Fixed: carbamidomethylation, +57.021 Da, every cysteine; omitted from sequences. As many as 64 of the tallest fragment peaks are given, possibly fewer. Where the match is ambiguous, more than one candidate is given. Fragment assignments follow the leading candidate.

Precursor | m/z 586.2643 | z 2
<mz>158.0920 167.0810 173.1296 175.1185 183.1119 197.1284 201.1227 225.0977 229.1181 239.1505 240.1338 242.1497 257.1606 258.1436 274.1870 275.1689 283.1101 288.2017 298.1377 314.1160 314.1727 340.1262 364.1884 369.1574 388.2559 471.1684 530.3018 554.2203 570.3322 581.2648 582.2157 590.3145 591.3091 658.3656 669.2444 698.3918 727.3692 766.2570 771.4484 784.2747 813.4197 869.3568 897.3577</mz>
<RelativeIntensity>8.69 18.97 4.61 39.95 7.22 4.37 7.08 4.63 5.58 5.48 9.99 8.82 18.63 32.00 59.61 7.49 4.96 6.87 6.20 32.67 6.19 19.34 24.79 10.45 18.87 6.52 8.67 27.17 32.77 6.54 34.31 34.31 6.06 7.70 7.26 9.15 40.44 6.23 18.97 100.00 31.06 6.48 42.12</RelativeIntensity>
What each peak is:
275.1689	y2 +QK
388.2559	y3 +L
590.3145	y5 +SD
727.3692	y6 +H
364.1884	y6^2
314.1160	b3 +(-17.03)-QMA
582.2157	b5 +MH
669.2444	b6 +S
784.2747	b7 +D
897.3577	b8 +L
257.1606	y2-18
258.1436	y2-17
766.2570	b7-18
554.2203	a5
869.3568	a8
201.1227	internal DL-28
225.0977	internal HS
229.1181	internal DL
242.1497	internal LQ
340.1262	internal HSD
Putative IDs:
1. (-17.03)-QMAMHSDLQK (0.99)
Matched intensity: 60%
Bond coverage: 6 of 9
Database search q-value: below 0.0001
Taxon: Pseudomonas aeruginosa
Neutral mass: 1170.514 Da
Residues whose order the peaks leave open: Q1-A3, Q9-K10

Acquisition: The biological material was derived from Pseudomonas aeruginosa PAO1. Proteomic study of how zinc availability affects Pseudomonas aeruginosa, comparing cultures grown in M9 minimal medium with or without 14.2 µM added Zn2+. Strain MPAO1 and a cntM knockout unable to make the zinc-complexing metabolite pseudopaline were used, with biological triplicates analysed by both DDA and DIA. Sample details: material: cells; medium: M9 minimal medium; time: 16 h (mid-log phase). The sample was digested using trypsin. Source instrument: Q Exactive.